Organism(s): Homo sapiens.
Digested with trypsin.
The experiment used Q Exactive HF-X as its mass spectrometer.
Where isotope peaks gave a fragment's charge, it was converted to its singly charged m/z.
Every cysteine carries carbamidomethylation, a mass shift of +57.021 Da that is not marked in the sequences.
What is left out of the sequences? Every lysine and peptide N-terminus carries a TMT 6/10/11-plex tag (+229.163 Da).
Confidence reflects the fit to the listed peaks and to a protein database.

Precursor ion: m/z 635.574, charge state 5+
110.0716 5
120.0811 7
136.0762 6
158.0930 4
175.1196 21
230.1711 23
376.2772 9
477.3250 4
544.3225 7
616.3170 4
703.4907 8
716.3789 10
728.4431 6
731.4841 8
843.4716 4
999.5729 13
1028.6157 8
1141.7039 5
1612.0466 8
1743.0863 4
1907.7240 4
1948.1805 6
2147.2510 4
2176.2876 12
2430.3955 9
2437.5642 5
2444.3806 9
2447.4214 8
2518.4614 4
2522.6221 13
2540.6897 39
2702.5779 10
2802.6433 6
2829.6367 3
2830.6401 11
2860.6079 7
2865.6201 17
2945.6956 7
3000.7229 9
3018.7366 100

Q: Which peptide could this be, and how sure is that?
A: SGKPAELLKMFGIDRDAIAQAVR
Chance of being right: 99%

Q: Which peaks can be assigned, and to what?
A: 120.0811 is immonium F; 158.0930 is y1-NH3; 175.1196 is y1; 230.1711 is whole tag; 544.3225 is y5; 703.4907 is a3; 728.4431 is y7; 731.4841 is b3; 843.4716 is y8; 999.5729 is y9; 1028.6157 is b6; 1141.7039 is b7; 1612.0466 is b9; 1743.0863 is b10; 2829.6367 is b20

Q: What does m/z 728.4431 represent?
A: The signal at m/z 728.4431 corresponds to y7, namely the last 7 residues (AIAQAVR), charge 1+.

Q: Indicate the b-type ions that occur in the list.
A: b3, b6, b7, b9, b10 and b20.